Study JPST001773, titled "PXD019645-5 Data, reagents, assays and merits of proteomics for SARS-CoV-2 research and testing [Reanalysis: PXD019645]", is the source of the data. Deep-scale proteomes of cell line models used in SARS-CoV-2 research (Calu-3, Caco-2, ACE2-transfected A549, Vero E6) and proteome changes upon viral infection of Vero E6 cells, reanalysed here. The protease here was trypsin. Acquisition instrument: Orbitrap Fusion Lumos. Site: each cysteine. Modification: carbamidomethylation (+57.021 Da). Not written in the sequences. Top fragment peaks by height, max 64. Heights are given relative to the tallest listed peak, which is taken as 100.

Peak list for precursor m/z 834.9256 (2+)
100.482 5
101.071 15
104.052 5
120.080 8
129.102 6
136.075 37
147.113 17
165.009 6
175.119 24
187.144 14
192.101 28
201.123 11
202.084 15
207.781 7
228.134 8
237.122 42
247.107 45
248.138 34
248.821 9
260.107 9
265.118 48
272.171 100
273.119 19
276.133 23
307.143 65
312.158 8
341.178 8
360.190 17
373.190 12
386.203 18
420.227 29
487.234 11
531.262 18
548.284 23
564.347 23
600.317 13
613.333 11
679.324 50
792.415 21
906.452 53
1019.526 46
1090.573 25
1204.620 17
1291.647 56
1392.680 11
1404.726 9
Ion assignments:
101.071  immonium Q
104.052  immonium M
129.102  y(1)-H2O
136.075  immonium Y
147.113  y(1)
201.123  IS internal
202.084  SN internal
228.134  LN internal
237.122  a(2)
247.107  b(2)-H2O
260.107  MQ internal
265.118  b(2)
273.119  SNA internal
307.143  y(2)
360.190  b(3)-H2O
373.190  LMQ internal
386.203  ISNA internal
420.227  y(3)
487.234  NLMQ internal
531.262  y(4)-NH3
548.284  y(4)
679.324  y(5)
792.415  y(6)
906.452  y(7)
1019.526  y(8)
1090.573  y(9)
1204.620  y(10)
1291.647  y(11)
1404.726  y(12)
Best candidate: YTISNALNLMQICK
Confidence in the match: confident
Backbone bonds with an ion: 12 of 13
Order taken from the database: Y1-T2